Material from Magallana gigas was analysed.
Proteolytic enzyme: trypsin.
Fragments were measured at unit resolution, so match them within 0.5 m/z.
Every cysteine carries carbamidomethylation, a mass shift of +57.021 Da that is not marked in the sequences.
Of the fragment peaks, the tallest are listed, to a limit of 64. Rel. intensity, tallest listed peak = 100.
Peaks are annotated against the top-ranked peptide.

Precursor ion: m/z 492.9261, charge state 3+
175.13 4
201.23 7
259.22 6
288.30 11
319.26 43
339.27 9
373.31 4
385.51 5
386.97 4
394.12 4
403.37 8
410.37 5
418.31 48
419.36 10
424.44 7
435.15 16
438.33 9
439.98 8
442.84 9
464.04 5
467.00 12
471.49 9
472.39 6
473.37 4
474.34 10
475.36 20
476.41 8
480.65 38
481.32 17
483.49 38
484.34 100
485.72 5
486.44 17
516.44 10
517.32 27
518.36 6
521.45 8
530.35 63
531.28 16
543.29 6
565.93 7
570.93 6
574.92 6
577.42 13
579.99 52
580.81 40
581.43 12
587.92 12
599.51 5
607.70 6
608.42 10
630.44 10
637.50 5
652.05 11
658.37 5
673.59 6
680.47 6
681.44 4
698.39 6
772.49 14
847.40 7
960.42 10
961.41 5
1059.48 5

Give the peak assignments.
m/z 530.35: b10^2+
m/z 579.99: b11^2+
m/z 418.31: y4
m/z 319.26: y3
m/z 480.65: b9^2+ or y9^2+
m/z 517.32: y5 or b5
m/z 435.15: y12^3+
m/z 587.92: y11^2+
m/z 652.05: y12^2+ or b13^2+
m/z 630.44: y6
m/z 960.42: b9
m/z 608.42: b12^2+
m/z 419.36: y4 13C
m/z 521.45: b10-18^2+
m/z 424.44: b8^2+
m/z 847.40: b8
m/z 570.93: b11-18^2+
m/z 1059.48: b10
m/z 961.41: b9 13C
m/z 373.31: y7^2+

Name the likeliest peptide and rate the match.
SSQVDKSDIVVGSR (99%)

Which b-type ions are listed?
b8, b9, b10, b11 and b12.

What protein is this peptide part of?
Receptor protein-tyrosine kinase (A0A8W8IGM0), residues 1045 to 1058 (not unique: other genes encoding it, 1).

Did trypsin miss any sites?
Missed cleavage count: 1; located after K6.